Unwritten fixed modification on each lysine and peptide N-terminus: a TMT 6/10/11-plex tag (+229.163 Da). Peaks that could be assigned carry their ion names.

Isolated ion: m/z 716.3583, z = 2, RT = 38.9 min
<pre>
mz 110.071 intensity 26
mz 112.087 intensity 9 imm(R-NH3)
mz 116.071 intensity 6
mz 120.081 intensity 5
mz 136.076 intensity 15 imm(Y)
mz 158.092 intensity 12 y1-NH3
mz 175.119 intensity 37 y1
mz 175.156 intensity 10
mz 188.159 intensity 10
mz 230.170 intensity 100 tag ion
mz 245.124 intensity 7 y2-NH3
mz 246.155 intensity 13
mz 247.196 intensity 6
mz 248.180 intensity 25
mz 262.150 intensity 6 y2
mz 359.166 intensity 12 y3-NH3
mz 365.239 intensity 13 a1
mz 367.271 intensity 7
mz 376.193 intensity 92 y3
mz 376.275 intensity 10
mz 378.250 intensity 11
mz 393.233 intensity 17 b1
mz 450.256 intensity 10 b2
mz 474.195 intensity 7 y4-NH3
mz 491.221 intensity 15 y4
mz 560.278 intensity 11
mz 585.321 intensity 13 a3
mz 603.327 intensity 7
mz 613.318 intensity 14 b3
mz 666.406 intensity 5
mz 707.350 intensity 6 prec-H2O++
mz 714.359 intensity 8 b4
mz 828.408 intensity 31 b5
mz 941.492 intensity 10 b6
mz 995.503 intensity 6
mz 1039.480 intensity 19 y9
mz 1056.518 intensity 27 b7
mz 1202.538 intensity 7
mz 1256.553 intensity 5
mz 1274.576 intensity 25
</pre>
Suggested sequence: YGYTNIN[Deamidated]NSR
Assignment confidence: firm, 99%
Modified residues: deamidation on N7 | Matched intensity: 71% | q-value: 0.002 | Taxon: Plasmodium falciparum | Neutral mass: 1430.702 Da | Order not shown by the fragments: none

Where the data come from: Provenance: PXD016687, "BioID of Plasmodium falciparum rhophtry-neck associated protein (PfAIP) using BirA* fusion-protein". This one is from Plasmodium falciparum. Sample details: material: schizont-infected erythrocytes; genotype: PfAIP-2xFKBP-GFP with mCherry-FRB-BirA* ligase; extract: streptavidin enrichment of biotinylated proteins; method: TMT labelling, nanoLC-MS/MS Q Exactive Plus, positive DDA; mixed samples: rapalog-treated and untreated. Protease: trypsin.